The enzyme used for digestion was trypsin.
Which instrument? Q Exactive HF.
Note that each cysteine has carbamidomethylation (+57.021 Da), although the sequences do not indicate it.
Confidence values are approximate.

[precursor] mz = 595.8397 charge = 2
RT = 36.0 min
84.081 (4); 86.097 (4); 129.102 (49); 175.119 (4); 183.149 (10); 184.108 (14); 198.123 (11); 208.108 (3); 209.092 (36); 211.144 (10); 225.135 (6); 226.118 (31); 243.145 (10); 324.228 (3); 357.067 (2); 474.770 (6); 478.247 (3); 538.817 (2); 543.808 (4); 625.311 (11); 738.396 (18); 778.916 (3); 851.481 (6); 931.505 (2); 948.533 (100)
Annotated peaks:
175.119 → y1
478.247 → y4
625.311 → y5
738.396 → y6
851.481 → y7
948.533 → y8
474.770 → y8²⁺
538.817 → y9²⁺
243.145 → b2
931.505 → y8-NH3
225.135 → b2-H2O
226.118 → b2-NH3
183.149 → internal-PI-CO
211.144 → internal-PI
324.228 → internal-PII
84.081 → imm(K-NH3)
86.097 → imm(L/I)
Call: NKPIIFTMAR
Assignment confidence: confident, 99%
Modified residues: none
Calculated monoisotopic mass: 1189.6641 Da
Mass error: +0.6 ppm
Explained intensity: 65%
Backbone bonds with an ion: 7 of 9